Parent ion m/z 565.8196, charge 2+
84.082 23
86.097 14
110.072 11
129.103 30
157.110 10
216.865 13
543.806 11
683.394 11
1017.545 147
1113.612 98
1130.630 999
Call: REIQRQSTL
Confidence in the match: 0.60
Close rivals: anything else (prob. 0.40)
Measured neutral mass: 1129.625 Da
Peak labels: imm(L/I) 86.097, b5 683.394, prec 1130.630

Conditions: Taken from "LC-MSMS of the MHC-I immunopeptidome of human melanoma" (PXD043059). The sample is from Homo sapiens. Protease treatment was omitted before the peptides were measured. Which instrument? orbitrap.